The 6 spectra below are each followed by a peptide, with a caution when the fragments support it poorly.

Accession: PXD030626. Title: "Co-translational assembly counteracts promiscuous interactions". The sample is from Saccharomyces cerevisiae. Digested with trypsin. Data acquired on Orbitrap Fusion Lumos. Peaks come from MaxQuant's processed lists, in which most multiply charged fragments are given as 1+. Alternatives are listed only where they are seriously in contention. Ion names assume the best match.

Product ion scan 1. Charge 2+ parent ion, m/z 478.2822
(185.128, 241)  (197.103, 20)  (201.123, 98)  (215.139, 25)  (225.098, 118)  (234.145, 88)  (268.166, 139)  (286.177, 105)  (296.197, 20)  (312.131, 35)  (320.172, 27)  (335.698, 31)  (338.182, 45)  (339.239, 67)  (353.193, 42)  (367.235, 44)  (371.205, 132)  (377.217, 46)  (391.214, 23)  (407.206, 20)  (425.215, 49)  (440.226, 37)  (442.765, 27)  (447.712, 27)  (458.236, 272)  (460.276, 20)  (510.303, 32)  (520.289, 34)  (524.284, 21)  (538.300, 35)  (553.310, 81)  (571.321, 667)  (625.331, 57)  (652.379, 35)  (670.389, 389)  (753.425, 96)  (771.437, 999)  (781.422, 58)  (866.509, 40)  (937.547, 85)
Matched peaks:
185.128: b2
197.103: int SH-CO
201.123: int TV
215.139: int LT
225.098: int SH
234.145: y2
268.166: b3-H2O
286.177: b3
312.131: int SHS
320.172: int LSH-H2O
335.698: y6^2
338.182: int LSH
353.193: y3-H2O
367.235: b4-H2O
371.205: y3
377.217: y7-H2O^2
425.215: int LSHS
440.226: y4-H2O
442.765: y8^2
458.236: y4
553.310: y5-H2O
571.321: y5
652.379: y6-H2O
670.389: y6
753.425: y7-H2O
771.437: y7
866.509: y8-H2O
Leading candidate: ALTVLSHSK (high)
Modifications: none
Chemical formula: C42H74N12O13
Intensity explained: 89%

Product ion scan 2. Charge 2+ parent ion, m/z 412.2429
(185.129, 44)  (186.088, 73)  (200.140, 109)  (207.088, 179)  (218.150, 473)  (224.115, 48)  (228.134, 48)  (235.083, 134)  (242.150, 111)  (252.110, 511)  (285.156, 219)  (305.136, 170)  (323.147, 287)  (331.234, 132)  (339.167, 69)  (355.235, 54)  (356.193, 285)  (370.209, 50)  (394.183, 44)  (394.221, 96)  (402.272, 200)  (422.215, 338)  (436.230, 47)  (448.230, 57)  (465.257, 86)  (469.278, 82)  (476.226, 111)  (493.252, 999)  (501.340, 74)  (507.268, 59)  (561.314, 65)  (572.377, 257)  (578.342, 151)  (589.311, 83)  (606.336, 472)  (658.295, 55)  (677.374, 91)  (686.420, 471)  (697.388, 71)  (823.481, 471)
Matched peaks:
185.129: int AL
186.088: int NA
200.140: y2-H2O
218.150: y2
224.115: a2
235.083: b2-NH3
242.150: int AVA
252.110: b2
285.156: int NAV
305.136: b3-H2O
323.147: b3
331.234: y3
355.235: int AVAL
356.193: int NAVA
394.221: a4
402.272: y4
422.215: b4
465.257: a5
476.226: b5-NH3
493.252: b5
501.340: y5
572.377: y6
578.342: a6
589.311: b6-NH3
606.336: b6
677.374: b7
686.420: y7
823.481: parent
Leading candidate: HNAVALAK (high)
Modifications: none
Chemical formula: C36H62N12O10
Intensity explained: 89%

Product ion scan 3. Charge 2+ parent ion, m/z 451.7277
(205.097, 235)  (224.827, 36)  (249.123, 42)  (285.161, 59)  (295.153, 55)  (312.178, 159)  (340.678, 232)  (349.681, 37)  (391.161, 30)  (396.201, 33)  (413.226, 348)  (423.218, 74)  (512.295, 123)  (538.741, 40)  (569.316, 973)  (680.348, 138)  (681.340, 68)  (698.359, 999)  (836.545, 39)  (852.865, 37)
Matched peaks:
205.097: b2
285.161: y5^2
295.153: y2-NH3
312.178: y2
340.678: y6-H2O^2
349.681: y6^2
391.161: b4
396.201: y3-NH3
413.226: y3
423.218: y7^2
512.295: y4
569.316: y5
680.348: y6-H2O
681.340: y6-H2O+i
698.359: y6
Leading candidate: GFEGVTHR (high)
Modifications: none
Chemical formula: C39H59N13O12
Intensity explained: 95%

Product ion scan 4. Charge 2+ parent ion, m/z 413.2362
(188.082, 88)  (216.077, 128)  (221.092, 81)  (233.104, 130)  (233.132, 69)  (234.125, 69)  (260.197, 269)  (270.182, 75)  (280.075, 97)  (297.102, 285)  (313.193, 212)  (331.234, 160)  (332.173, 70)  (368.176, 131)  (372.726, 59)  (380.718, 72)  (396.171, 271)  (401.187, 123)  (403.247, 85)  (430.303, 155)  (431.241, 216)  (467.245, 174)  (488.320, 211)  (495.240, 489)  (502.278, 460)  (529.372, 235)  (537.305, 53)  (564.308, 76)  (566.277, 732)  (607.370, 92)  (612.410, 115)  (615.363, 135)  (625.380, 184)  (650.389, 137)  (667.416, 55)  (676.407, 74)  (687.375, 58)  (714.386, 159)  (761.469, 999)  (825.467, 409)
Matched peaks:
260.197: y2
270.182: int VVA
297.102: b2
331.234: y3
368.176: a3
396.171: b3
430.303: y4
467.245: a4
495.240: b4
529.372: y5
566.277: b5
825.467: parent
Leading candidate: (fo)-HMVVALK (fairly high)
Modifications: formylation on the N-terminus
Chemical formula: C37H64N10O9S
Intensity explained: 44%

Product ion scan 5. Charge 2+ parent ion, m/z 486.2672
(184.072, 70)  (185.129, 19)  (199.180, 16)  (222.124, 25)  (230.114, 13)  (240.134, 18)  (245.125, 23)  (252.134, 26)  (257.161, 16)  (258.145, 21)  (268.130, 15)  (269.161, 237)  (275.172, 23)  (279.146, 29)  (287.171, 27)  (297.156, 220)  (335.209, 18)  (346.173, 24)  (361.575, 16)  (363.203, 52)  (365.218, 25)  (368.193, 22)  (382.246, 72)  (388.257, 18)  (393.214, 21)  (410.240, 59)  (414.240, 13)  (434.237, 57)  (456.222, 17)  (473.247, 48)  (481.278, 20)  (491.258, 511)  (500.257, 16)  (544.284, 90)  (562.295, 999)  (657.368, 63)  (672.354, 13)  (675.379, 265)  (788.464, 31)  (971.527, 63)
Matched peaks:
184.072: b3
185.129: int IA
222.124: int S(-h2o)GL-H2O
230.114: int GAT
240.134: int S(-h2o)GL
245.125: y2-NH3
269.161: a4
279.146: b4-H2O
297.156: b4
346.173: y3-NH3
363.203: y3
382.246: a5
410.240: b5
414.240: y9-H2O^2
434.237: y4
473.247: y5-H2O
481.278: b6
491.258: y5
544.284: y6-H2O
562.295: y6
657.368: y7-H2O
675.379: y7
788.464: y8
971.527: parent
Leading candidate: GS(-h2o)GLIAGATSR (medium)

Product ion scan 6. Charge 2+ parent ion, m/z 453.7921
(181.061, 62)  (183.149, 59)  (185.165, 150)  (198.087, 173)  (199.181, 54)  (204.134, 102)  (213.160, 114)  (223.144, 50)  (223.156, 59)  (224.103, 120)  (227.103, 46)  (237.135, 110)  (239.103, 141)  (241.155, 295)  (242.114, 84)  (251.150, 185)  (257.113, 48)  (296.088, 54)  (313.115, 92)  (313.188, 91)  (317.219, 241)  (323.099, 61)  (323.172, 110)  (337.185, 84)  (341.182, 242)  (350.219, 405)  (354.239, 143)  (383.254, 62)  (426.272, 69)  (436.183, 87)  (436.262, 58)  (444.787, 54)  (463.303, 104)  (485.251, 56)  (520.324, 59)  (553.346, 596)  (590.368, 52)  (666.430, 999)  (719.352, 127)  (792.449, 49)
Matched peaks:
204.134: y2
213.160: a2
223.144: b2-H2O
223.156: int HL-CO
237.135: int VH
241.155: b2
251.150: int HL
317.219: y3
350.219: int LVH
354.239: b3
383.254: y7^2
436.262: y4-H2O
444.787: parent-H2O^2
463.303: int LVHL
553.346: y5
590.368: b5
666.430: y6
Leading candidate: (fo)-IVLVHLGK (fairly high)
Modifications: formylation on the N-terminus
Chemical formula: C43H75N11O10
Intensity explained: 63%